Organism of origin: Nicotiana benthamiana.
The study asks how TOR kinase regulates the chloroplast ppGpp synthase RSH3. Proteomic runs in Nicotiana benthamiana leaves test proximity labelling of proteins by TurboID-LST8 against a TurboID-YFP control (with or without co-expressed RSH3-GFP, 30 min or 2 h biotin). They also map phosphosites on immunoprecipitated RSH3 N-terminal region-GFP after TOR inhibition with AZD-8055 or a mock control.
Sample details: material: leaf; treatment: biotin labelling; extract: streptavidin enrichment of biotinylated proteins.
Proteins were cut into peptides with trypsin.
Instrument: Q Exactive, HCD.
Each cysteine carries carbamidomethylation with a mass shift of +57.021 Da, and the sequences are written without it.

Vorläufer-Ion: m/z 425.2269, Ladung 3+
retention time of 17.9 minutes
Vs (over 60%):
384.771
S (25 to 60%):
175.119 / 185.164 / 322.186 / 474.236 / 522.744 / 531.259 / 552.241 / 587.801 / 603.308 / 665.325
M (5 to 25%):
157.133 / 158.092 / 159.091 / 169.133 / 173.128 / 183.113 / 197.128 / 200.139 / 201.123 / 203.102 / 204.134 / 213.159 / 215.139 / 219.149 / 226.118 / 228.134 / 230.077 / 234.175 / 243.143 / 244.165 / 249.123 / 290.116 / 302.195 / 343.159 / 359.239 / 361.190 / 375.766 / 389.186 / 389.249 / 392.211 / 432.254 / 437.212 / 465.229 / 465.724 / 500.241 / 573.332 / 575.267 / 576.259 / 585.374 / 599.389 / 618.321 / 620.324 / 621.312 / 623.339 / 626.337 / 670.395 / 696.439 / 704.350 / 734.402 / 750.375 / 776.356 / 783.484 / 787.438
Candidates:
- VLNPENEFRR	99%
Chemical formula: C55H88N18O17; Calculated mass: 1272.6575 Da; Precursor error: +1.1 ppm; Cleavages seen: 5 of 9; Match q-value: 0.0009; Residues whose order the peaks leave open: P4-E5, N6-R9
Fragment ions:
- 531.259: y8++
- 474.236: y7++
- 185.164: a2
- 587.801: y9++
- 175.119: y1
- 522.744: y8-NH3++
- 361.190: y5++
- 213.159: b2
- 465.724: y7-NH3++
- 158.092: y1-NH3
- 704.350: y5-NH3
- 465.229: y7-H2O++